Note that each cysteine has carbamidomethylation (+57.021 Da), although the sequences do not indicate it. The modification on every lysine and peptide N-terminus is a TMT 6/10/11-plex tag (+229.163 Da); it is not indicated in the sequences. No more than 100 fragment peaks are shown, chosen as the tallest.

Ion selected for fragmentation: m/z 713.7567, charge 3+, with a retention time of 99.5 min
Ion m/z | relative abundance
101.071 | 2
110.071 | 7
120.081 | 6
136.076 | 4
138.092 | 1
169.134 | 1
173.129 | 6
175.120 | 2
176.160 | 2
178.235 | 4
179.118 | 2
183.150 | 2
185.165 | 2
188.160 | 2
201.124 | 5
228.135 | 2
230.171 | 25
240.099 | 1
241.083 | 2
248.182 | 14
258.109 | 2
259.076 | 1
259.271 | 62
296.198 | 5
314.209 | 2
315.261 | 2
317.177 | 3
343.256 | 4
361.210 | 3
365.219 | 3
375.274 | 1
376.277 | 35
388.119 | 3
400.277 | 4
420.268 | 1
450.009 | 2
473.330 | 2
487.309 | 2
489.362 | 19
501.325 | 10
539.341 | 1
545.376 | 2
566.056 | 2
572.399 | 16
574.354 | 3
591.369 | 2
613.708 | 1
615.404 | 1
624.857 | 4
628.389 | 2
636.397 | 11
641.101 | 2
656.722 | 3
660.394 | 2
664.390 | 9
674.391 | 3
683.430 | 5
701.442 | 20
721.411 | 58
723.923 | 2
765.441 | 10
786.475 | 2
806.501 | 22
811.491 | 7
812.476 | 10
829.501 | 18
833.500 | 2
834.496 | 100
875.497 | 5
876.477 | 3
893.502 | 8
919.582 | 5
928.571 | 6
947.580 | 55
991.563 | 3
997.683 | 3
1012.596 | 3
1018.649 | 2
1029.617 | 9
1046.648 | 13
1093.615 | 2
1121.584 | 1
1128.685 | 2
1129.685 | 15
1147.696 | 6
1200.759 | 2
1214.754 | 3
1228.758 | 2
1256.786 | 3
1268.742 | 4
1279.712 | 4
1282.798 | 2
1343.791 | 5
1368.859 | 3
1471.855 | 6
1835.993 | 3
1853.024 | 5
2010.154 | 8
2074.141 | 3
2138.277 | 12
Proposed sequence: IGTYGLLVTVQEM[+15.9949]LK
Posterior probability: 0.99
Modified residues: oxidation on M13 | Chemical formula: C92[13C]8H169N19[15N]2O27S | Theoretical neutral mass: 2138.2427 Da | Error: +2.6 ppm | Intensity explained: 67% | Source protein: Probable 3-hydroxyacyl-CoA dehydrogenase (fadN, O32178) | Location: 213-227 | Organism: Bacillus subtilis | Neutral mass: 2138.248 Da
Fragment ions: {"376.277": "y1", "489.362": "y2", "636.397": "y3", "765.441": "y4", "893.502": "y5", "1093.615": "y7", "343.256": "b1", "400.277": "b2", "501.325": "b3", "664.390": "b4", "721.411": "b5", "834.496": "b6", "947.580": "b7", "1046.648": "b8", "1147.696": "b9", "572.399": "y3-CH4SO", "701.442": "y4-CH4SO", "829.501": "y5-CH4SO", "875.497": "y5-H2O", "876.477": "y5-NH3", "928.571": "y6-CH4SO", "1029.617": "y7-CH4SO", "1128.685": "y8-CH4SO", "1129.685": "b9-H2O", "1228.758": "b10-H2O", "315.261": "a1", "473.330": "a3", "806.501": "a6", "919.582": "a7", "1018.649": "a8", "173.129": "int. VT-CO", "201.124": "int. VT", "228.135": "int. VQ", "240.099": "int. QE-H2O", "258.109": "int. QE", "296.198": "int. LVT-H2O", "314.209": "int. LVT", "101.071": "Q immonium", "136.076": "Y immonium", "230.171": "cleaved tag"}

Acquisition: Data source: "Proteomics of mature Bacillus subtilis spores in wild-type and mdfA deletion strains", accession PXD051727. Sample organism: Bacillus subtilis PY79. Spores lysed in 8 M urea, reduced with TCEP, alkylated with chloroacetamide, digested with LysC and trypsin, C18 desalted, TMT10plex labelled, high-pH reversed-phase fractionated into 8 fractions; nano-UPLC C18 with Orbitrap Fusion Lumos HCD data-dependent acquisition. Sample conditions: strain: PY79; material: mature spores; extract: high pH reversed-phase peptide fraction; fraction: 7. The proteins had been digested by trypsin.